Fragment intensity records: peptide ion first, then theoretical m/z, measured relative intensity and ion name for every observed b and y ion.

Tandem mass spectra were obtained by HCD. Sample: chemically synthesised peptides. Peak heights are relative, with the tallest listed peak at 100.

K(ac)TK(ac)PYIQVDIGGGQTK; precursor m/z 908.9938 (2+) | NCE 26
272.160	7	b2
433.241	2	y4
442.266	44	b3
490.262	2	y5
547.283	13	y6
660.367	10	y7
688.364	9	y13^2
702.382	4	b5
773.417	43	y14^2
775.394	12	y8
815.466	6	b6
874.463	12	y9
943.525	2	b7
1002.521	20	y10
1042.593	2	b8
1115.605	10	y11
1157.620	2	b9
1278.669	6	y12
1375.722	100	y13
1545.827	7	y14

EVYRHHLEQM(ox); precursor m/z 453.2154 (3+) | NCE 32
166.053	100	y1
229.118	8	b2
411.704	87	b6^2
468.246	42	b7^2
532.767	96	b8^2
548.283	37	b4
596.797	31	b9^2
685.342	85	b5
822.401	56	b6

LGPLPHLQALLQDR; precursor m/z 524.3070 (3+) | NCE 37
171.113	18	b2
175.119	32	y1
266.148	1	y4^2
268.166	10	b3
290.146	8	y2
418.204	22	y3
531.289	40	y4
547.309	70	y9^2
595.836	85	y10^2
615.361	4	b6
644.373	27	y5
652.378	7	y11^2
700.904	2	y12^2
715.410	51	y6
729.415	16	y13^2
843.468	73	y7
927.541	4	b9
956.552	100	y8
1093.611	23	y9
1190.664	37	y10
1303.748	4	y11

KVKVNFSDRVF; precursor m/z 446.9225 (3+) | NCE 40
166.086	12	y1
228.171	19	b2
265.155	5	y2
356.266	2	b3
421.256	42	y3
455.334	6	b4
459.756	1	b8^2
536.283	34	y4
556.298	6	y9^2
569.377	2	b5
623.315	100	y5
770.383	27	y6
884.426	27	y7
983.495	24	y8

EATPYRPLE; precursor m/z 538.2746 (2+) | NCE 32
201.087	17	b2
257.653	6	y4^2
302.135	3	b3
339.184	3	y5^2
387.711	15	y6^2
438.235	6	y7^2
464.748	2	b8^2
514.298	100	y4
677.362	23	y5
774.414	91	y6
875.462	14	y7

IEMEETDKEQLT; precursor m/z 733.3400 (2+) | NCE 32
120.066	11	y1
233.150	14	y2
243.134	100	b2
374.174	11	b3
503.217	6	b4
553.240	3	b9^2
617.269	3	b10^2
618.346	7	y5
632.260	3	b5
733.373	14	y6
834.420	12	y7
848.334	4	b7
963.463	14	y8
976.429	4	b8
1092.505	12	y9
1105.472	18	b9
1223.546	19	y10
1233.530	27	b10
1352.589	4	y11

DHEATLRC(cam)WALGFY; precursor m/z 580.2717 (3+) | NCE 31
182.081	100	y1
253.093	39	b2
329.150	19	y2
382.136	20	b3
386.171	3	y3
453.173	6	b4
492.222	10	b8^2
554.221	3	b5
585.261	36	b9^2
620.780	99	b10^2
677.322	31	b11^2
705.833	84	b12^2
756.372	1	y6
779.367	9	b13^2
823.406	2	b7
983.436	5	b8
1169.516	2	b9
1240.553	5	b10
1410.658	8	b12

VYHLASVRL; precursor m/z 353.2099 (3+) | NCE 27
132.102	3	y1
237.655	1	y4^2
257.145	2	b4^2
288.203	5	y2
387.271	7	y3
398.245	51	y7^2
400.198	20	b3
474.303	36	y4
479.777	51	y8^2
513.282	2	b4
545.341	61	y5
658.425	100	y6
795.484	3	y7

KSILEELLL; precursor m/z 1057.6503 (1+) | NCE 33
216.134	5	b2
245.186	4	y2
329.218	19	b3
442.302	30	b4
571.345	42	b5
700.388	61	b6
813.472	100	b7
926.556	64	b8

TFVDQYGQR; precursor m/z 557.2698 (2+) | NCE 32
175.119	14	y1
249.123	57	b2
303.178	3	y2
348.192	3	b3
360.199	15	y3
463.219	2	b4
523.262	19	y4
651.321	38	y5
766.348	80	y6
865.416	100	y7
1012.485	3	y8

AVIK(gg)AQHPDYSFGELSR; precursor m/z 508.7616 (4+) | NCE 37
171.113	29	b2
175.119	33	y1
188.121	3	y3^2
262.151	56	y2
284.197	4	b3
354.687	1	y6^2
375.235	94	y3
504.278	32	y4
526.335	2	b4
537.788	2	b9^2
561.299	100	y5
619.320	1	b10^2
654.334	2	y16^3
662.836	1	b11^2
708.367	10	y6
795.400	4	y7
862.489	5	b7
958.463	3	y8
1073.490	2	y9
1170.543	6	y10

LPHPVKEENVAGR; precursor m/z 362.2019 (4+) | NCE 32
175.119	48	y1
211.144	3	b2
232.140	40	y2
303.178	100	y3
348.203	8	b3
402.246	24	y4
412.555	5	y11^3
451.738	42	y8^2
465.756	2	b8^2
501.272	8	y9^2
516.289	15	y5
544.324	5	b5
549.799	48	y10^2
645.331	26	y6
774.374	44	y7
902.469	47	y8
1001.537	12	y9

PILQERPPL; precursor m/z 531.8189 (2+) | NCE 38
211.144	32	b2
229.155	7	y2
324.228	4	b3
326.207	28	y3
369.219	1	b6^2
452.287	2	b4
482.309	9	y4
611.351	17	y5
737.430	2	b6
739.410	43	y6
834.483	1	b7
852.494	100	y7
965.578	26	y8

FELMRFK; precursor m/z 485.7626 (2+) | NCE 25
147.113	3	y1
277.118	57	b2
294.181	3	y2
339.176	1	b5^2
347.707	15	y5^2
390.202	6	b3
412.228	15	y6^2
450.282	8	y3
581.323	28	y4
677.344	5	b5
694.407	100	y5
823.449	22	y6
824.412	7	b6